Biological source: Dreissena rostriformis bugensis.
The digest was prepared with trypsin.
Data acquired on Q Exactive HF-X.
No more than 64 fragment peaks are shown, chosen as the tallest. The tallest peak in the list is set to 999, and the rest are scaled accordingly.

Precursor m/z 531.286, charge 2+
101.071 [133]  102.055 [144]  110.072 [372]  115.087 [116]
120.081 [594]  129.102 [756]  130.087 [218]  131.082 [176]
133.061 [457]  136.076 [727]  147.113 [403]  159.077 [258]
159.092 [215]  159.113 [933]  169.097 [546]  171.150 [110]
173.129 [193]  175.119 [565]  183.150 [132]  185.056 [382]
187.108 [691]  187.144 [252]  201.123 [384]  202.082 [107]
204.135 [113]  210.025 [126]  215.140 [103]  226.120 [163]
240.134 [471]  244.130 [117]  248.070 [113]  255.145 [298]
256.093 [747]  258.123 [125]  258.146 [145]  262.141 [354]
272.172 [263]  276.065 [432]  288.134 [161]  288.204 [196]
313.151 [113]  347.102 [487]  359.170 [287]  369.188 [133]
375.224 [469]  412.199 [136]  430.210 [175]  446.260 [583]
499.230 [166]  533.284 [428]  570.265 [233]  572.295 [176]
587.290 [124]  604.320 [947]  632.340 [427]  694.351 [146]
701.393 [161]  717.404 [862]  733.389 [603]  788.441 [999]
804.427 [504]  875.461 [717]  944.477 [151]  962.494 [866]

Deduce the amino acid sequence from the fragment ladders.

Taking the precursor at m/z 531.286 with its charge of 2+, we get a neutral mass of 1060.557 Da.

Here is the y series, read from the C-terminus and starting from water plus a proton (19.018):
y1 147.113: +128.095 = K
y2 262.141: +115.028 = D
y3 375.224: +113.083 = L/I
y4 446.260: +71.036 = A
y5 632.340: +186.080 = W
y6 733.389: +101.049 = T
y7 804.427: +71.038 = A
y8 875.461: +71.034 = A
y9 962.494: +87.033 = S
From: last y ion; to: whole peptide (MH+); difference: 99.07 = V

Beginning at a proton (1.007), read the b ions from the N-terminus:
b2 187.108: +186.101 = a gap, perhaps S + V
b3 258.146: +71.038 = A

Answer: the peptide is VSAATWALDK, with calculated mass 1060.555 Da. Note that the steps do not separate L from I.

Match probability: 0.99
Annotation: 147.11 y1 +K | 262.14 y2 +D | 375.22 y3 +L | 446.26 y4 +A | 632.34 y5 +W | 733.39 y6 +T | 804.43 y7 +A | 875.46 y8 +A | 962.49 y9 +S | 187.11 b2 +VS | 258.15 b3 +A | 129.10 y1-H2O | 130.09 y1-NH3 | 244.13 y2-H2O | 944.48 y9-H2O | 169.10 b2-H2O | 240.13 b3-H2O | 159.11 a2 | 359.17 internal-ATW | 430.21 internal-AATW | 159.09 imm W